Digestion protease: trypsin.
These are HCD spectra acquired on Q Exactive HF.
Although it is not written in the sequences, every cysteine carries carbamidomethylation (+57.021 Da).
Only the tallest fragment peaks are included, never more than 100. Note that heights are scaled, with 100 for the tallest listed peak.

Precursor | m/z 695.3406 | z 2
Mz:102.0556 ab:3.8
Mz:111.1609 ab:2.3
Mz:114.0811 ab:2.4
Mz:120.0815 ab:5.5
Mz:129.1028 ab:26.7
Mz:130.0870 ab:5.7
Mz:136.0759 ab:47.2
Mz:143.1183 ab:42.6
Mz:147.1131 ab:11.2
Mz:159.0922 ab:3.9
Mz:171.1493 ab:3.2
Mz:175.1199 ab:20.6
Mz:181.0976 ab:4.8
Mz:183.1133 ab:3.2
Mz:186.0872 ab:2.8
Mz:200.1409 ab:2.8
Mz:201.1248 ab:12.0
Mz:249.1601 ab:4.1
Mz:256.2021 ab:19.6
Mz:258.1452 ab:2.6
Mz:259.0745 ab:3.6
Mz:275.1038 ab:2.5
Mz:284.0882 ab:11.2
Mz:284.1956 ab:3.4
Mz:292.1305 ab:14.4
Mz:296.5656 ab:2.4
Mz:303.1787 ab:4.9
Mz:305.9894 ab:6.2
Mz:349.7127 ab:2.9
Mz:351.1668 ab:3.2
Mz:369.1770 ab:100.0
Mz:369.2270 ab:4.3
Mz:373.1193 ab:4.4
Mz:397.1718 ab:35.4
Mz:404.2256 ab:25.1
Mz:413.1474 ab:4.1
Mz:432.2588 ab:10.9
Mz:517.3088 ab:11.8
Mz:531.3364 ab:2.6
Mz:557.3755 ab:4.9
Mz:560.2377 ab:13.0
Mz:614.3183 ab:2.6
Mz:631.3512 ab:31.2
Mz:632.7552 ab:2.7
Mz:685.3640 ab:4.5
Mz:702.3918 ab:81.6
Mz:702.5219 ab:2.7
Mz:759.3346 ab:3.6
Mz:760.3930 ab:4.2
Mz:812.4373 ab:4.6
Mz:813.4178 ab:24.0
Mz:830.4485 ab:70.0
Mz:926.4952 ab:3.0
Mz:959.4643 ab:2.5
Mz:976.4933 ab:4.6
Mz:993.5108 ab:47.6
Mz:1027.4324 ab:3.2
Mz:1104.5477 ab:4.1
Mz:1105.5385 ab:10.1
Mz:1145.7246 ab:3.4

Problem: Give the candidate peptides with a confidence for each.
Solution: [Gln->pyro-Glu]-QGDIYQANLTQR
Estimated probability: 0.99

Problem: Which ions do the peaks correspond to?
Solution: 175.1199 y1, 303.1787 y2, 404.2256 y3, 517.3088 y4, 631.3512 y5, 702.3918 y6, 830.4485 y7, 993.5108 y8, 284.0882 b3, 397.1718 b4, 560.2377 b5, 759.3346 b7, 614.3183 y5-NH3, 685.3640 y6-NH3, 812.4373 y7-H2O, 813.4178 y7-NH3, 976.4933 y8-NH3, 369.1770 a4, 186.0872 int AN, 292.1305 int YQ, 136.0759 Imm-Y

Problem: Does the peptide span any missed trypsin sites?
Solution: Count: 0.

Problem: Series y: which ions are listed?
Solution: y1, y2, y3, y4, y5, y6, y7 and y8.

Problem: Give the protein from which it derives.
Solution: aminodeoxychorismate synthase (pabB, Q18BW5), residues 201 to 212.